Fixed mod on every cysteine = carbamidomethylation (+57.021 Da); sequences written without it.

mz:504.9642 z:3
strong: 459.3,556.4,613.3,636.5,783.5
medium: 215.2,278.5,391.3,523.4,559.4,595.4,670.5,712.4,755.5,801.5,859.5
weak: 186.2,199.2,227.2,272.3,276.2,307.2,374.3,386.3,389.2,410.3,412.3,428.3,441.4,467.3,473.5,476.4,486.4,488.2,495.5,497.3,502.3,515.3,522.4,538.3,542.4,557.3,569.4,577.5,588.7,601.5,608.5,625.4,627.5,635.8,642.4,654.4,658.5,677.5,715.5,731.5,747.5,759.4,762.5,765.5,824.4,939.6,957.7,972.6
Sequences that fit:
1. EIGKLLFVGPPGTGK: more likely than not
2. EIGKILFVGPPGTGK: less likely
The sequence fits with Ile and with Leu.
Measured neutral mass: 1511.871 Da
Fragment matches (top candidate):
- y2-H2O, 186.2
- a2, 215.2
- a3, 272.3
- y6++, 278.5
- y7++, 307.2
- b4-H2O, 410.3
- b4, 428.3
- y5, 459.3
- b5-H2O, 523.4
- y6-H2O, 538.3
- y6, 556.4
- y6 M+1, 557.3
- y7-H2O, 595.4
- y7, 613.3
- b6, 654.4
- y8, 712.4
- b7-H2O, 783.5
- b7, 801.5
- y9, 859.5
- b9-H2O, 939.6
- b9, 957.7
- y10, 972.6

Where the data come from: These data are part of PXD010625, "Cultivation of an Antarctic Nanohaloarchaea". Conditions of this sample: run type: fraction series; organism: Candidatus Nanohaloarchaeum antarcticus with Halorubrum lacusprofundi (enrichment co-culture); material: cells (whole cell protein extract); extract: SDS-PAGE gel slice, in-gel trypsin digest; fraction: gel slice 52-95 kDa. The digesting enzyme was trypsin. Measurements were performed with Orbitrap Fusion Lumos as the instrument. Fragment masses are of low resolution, good to about 0.5 m/z.